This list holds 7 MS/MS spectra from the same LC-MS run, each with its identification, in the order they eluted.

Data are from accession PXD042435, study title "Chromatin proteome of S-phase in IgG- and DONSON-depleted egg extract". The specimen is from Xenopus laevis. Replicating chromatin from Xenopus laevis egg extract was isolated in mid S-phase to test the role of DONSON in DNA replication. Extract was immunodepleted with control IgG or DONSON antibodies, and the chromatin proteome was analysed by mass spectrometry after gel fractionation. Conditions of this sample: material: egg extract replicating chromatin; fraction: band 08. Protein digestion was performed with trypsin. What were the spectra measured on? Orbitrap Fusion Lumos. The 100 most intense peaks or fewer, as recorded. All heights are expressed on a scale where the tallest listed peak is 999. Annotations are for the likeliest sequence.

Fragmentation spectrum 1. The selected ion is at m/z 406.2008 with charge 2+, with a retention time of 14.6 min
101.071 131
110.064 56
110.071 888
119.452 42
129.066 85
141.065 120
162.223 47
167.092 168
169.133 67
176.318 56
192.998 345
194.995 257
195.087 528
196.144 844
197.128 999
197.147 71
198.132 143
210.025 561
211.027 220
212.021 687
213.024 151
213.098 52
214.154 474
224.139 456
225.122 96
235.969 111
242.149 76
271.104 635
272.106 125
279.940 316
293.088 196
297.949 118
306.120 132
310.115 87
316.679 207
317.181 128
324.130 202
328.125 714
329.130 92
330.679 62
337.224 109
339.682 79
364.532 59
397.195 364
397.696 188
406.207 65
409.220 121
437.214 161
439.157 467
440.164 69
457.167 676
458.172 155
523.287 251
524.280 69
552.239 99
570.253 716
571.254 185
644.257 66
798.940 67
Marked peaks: 101.071 = a1+, 110.071 = immonium H, 167.092 = int. GH-CO, 195.087 = int. GH, 214.154 = a2+, 224.139 = b2-H2O+, 225.122 = b2-NH3+, 242.149 = b2+, 271.104 = y2+, 272.106 = y2+ isotope, 306.120 = int. EGH-H2O, 310.115 = y3-H2O+, 324.130 = int. EGH, 328.125 = y3+, 329.130 = y3+ isotope, 330.679 = b6-H2O++, 337.224 = b3-H2O+, 339.682 = b6++, 397.195 = prec-H2O++, 397.696 = prec-H2O++ isotope, 437.214 = int. LEGH, 439.157 = y4-H2O+, 440.164 = y4-H2O+ isotope, 457.167 = y4+, 458.172 = y4+ isotope, 523.287 = b5-H2O+, 552.239 = y5-H2O+, 570.253 = y5+, 571.254 = y5+ isotope
Ranked matches:
- QLLEGHD, 99%

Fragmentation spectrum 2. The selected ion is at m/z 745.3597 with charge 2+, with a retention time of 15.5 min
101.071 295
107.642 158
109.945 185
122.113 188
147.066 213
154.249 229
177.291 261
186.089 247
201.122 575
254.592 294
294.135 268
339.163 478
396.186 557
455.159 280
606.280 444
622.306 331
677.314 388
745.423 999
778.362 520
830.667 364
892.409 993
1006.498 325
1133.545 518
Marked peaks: 101.071 = immonium Q, 186.089 = int. QG, 201.122 = a2+, 339.163 = y7++, 396.186 = b4-H2O+, 606.280 = y6+, 622.306 = y13-H2O++, 677.314 = y7+, 778.362 = y8+, 892.409 = y9+, 1133.545 = y12+
Ranked matches:
- EVQGALNTAAADDSK, 90%

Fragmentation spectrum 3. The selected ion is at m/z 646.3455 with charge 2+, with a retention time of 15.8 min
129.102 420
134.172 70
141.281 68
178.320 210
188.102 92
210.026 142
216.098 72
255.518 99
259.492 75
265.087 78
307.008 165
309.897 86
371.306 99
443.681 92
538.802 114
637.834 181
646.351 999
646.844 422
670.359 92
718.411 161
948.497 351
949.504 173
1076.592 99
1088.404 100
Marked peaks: 188.102 = a2+, 216.098 = b2+, 538.802 = y9++, 637.834 = prec-NH3++, 646.351 = prec++, 718.411 = y6+, 948.497 = y8+, 949.504 = y8+ isotope, 1076.592 = y9+
Ranked matches:
- NTKTEISELTR, 90%

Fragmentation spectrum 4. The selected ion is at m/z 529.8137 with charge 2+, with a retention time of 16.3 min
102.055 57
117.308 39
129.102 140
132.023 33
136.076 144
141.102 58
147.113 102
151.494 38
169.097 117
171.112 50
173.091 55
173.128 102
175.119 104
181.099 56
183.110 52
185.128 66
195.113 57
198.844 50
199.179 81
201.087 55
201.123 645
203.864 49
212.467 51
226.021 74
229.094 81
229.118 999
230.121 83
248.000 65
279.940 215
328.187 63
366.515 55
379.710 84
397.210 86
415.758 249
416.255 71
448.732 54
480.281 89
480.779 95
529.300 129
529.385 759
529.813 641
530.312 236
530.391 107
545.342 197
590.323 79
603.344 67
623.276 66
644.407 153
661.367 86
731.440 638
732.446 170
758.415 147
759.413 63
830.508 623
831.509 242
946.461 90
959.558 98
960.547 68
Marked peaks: 102.055 = immonium E, 129.102 = y1-H2O+, 147.113 = y1+, 201.123 = a2+, 229.118 = b2+, 230.121 = b2+ isotope, 328.187 = b3+, 397.210 = b4-H2O+, 415.758 = y7++, 480.281 = y8++, 480.779 = y8++ isotope, 529.813 = prec++, 530.312 = prec++ isotope, 545.342 = y4+, 644.407 = y5+, 731.440 = y6+, 732.446 = y6+ isotope, 830.508 = y7+, 831.509 = y7+ isotope, 959.558 = y8+
Ranked matches:
- VEVSVELRK, 99%

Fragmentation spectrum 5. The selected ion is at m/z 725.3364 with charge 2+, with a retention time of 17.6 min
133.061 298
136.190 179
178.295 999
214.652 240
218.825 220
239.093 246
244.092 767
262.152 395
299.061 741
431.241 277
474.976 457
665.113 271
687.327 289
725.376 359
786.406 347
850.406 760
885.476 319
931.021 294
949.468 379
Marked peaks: 244.092 = b2+, 262.152 = y2+, 786.406 = y7-CH4SO+, 850.406 = y7+, 885.476 = y8-CH4SO+, 949.468 = y8+
Ranked matches:
- DQEQVVM[Oxidation]NLDSR, 90%

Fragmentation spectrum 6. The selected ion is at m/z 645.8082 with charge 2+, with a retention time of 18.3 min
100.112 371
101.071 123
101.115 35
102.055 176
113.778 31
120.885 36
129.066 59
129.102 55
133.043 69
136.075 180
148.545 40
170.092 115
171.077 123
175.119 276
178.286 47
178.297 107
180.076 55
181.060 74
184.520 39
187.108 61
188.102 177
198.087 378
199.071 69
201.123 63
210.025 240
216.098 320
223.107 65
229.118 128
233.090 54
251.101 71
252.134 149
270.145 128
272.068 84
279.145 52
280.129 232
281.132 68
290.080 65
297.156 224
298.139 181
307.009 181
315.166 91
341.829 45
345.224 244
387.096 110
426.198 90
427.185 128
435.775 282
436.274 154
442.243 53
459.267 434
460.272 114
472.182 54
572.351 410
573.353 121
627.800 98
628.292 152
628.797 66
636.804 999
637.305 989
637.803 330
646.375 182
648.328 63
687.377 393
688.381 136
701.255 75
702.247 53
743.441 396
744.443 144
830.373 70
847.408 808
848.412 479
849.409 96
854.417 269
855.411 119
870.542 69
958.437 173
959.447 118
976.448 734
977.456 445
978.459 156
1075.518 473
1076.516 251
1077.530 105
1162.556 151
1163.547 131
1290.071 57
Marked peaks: 101.071 = a1+, 102.055 = immonium E, 133.043 = immonium C(cam), 175.119 = y1+, 187.108 = int. SV, 188.102 = a2+, 198.087 = b2-H2O+, 199.071 = b2-NH3+, 201.123 = int. VE-CO, 216.098 = b2+, 229.118 = int. VE, 272.068 = int. EC[Carbamidomethyl]-H2O, 290.080 = int. EC[Carbamidomethyl], 297.156 = b3-H2O+, 298.139 = b3-NH3+, 315.166 = b3+, 345.224 = y3+, 426.198 = b4-H2O+, 427.185 = b4-NH3+, 442.243 = y4-NH3+, 459.267 = y4+, 460.272 = y4+ isotope, 572.351 = y5+, 573.353 = y5+ isotope, 636.804 = prec-H2O++, 637.305 = prec-H2O++ isotope, 637.803 = prec-H2O++ 2nd isotope, 687.377 = y6+, 688.381 = y6+ isotope, 701.255 = b6-H2O+, 847.408 = y7+, 848.412 = y7+ isotope, 849.409 = y7+ 2nd isotope, 958.437 = y8-H2O+, 959.447 = y8-H2O+ isotope, 976.448 = y8+, 977.456 = y8+ isotope, 978.459 = y8+ 2nd isotope, 1075.518 = y9+, 1076.516 = y9+ isotope, 1162.556 = y10+
Ranked matches:
- QSVEC[Carbamidomethyl]DINGLR, 99%

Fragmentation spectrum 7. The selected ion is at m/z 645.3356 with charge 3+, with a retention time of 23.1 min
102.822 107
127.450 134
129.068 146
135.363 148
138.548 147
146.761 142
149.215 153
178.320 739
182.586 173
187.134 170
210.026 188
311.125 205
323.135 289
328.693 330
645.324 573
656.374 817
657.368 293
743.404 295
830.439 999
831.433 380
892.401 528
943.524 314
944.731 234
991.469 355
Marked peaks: 323.135 = b3-H2O+, 328.693 = y6++, 656.374 = y6+, 743.404 = y7+, 830.439 = y8+, 892.401 = b8+, 943.524 = y9+, 991.469 = b9+
Ranked matches:
- EPNPPIDEVISSPGVVER, 90%